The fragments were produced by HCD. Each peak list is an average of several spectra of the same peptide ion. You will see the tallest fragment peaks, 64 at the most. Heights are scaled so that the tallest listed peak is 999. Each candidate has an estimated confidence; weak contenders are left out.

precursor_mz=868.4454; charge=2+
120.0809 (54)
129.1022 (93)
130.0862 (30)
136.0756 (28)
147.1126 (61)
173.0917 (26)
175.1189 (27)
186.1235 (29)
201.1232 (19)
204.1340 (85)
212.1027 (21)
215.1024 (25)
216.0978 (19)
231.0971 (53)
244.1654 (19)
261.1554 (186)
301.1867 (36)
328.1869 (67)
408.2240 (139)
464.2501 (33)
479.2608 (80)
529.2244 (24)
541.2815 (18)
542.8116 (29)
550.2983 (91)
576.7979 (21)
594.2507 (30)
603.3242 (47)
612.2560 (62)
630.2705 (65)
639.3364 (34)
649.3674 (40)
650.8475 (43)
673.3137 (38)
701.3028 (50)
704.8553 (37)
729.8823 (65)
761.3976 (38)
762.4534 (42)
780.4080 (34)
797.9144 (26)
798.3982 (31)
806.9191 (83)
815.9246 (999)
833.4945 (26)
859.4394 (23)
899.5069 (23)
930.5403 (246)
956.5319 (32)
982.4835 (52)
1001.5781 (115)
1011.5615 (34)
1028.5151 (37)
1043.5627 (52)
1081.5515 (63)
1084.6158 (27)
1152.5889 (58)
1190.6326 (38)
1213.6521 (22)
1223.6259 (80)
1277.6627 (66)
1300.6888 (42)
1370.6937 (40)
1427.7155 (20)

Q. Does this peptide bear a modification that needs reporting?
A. None.

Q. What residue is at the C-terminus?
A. Glycine, G.

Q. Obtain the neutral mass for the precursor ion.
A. Applying (m/z − 1.00728) × 2 yields 1734.876 Da.

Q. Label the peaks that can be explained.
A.
204.1340 y(2)
301.1867 y(3)
762.4534 y(7)
899.5069 y(8)
956.5319 y(9)
1043.5627 y(10)
1190.6326 y(11)
1277.6627 y(12)
639.3364 y(12)²⁺
704.8553 y(13)²⁺
761.3976 y(14)²⁺
215.1024 b(2)
328.1869 b(3)
186.1235 y(2)-H2O
859.4394 precursor-H2O²⁺
120.0809 immonium F
136.0756 immonium Y

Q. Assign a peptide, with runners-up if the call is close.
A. VDLMSFSGHKIYGPKG
Certainty: very strong

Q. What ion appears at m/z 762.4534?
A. The peak at m/z 762.4534 is assigned to y(7), which represents the last 7 residues (KIYGPKG), charge 1+.

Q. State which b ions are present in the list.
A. b2 and b3.

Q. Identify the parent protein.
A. Cysteine desulfurase IscS (iscS, P0A6B7), residues 197 to 212.